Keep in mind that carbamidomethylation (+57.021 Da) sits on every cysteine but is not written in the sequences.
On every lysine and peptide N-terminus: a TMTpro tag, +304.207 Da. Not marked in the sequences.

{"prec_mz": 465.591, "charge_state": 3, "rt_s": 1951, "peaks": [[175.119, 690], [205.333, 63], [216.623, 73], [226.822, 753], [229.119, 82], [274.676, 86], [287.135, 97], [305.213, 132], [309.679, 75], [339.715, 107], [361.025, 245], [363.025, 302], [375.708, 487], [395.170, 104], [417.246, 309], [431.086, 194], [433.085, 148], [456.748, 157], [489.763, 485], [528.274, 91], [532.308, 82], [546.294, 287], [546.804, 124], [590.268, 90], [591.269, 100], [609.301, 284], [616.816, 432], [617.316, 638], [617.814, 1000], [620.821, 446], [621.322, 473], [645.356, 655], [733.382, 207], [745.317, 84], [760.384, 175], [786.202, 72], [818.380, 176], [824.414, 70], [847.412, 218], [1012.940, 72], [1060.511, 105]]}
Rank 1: SRSDVELER (very high)
Elemental formula: C51[13C]7H100N16[15N]2O21
Backbone bonds with an ion: 6 of 8
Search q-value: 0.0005
Measured neutral mass: 1393.751 Da
Fragment annotation:
ion	m/z
y1	175.119
b2^2+	274.676
y2-NH3	287.135
intact tag	305.213
b3-NH3^2+	309.679
b4^2+	375.708
y3	417.246
b6^2+	489.763
y4-H2O	528.274
y4	546.294
y5	645.356
b4-NH3	733.382
y6	760.384
y7	847.412

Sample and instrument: Protease used: trypsin. For these measurements the instrument was Orbitrap Fusion Lumos.